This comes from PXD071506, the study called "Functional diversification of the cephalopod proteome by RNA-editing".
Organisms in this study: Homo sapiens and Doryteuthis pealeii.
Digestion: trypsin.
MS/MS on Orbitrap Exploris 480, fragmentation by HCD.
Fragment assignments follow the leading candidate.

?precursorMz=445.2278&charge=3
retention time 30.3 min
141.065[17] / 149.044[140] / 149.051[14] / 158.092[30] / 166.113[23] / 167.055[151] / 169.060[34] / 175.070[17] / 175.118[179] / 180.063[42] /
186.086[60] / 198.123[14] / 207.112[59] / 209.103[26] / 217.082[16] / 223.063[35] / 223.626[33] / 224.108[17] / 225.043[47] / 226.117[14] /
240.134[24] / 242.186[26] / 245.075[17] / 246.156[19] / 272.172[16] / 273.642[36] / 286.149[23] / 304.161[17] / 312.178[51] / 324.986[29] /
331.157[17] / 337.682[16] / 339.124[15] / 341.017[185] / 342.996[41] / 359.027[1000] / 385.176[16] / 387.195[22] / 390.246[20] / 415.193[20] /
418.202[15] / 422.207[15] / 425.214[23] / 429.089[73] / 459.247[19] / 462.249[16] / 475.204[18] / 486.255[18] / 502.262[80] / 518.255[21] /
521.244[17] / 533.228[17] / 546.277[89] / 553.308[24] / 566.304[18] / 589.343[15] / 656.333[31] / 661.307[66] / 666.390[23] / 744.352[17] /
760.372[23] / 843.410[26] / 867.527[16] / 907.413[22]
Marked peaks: 158.09 [a2]; 169.06 [b2-NH3]; 175.12 [y1]; 186.09 [b2]; 273.64 [y4 2+]; 312.18 [y2]; 331.16 [y5 2+]; 459.25 [y3]; 486.26 [y8-CH4SO 2+]; 518.26 [y8 2+]; 546.28 [y4]; 656.33 [b6-NH3]; 661.31 [y5]; 760.37 [y6]; 843.41 [y7-CH4SO]; 907.41 [y7]
Candidate: GQLKM(ox)VDSFHR
Confidence: 0.99
PTMs: oxidation on M5 | Calculated monoisotopic mass: 1332.6609 Da | Precursor mass error: +0.5 ppm | Explained intensity: 22% | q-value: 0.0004 | Observed mass: 1332.662 Da | Residues the ladder does not order: G1-Q2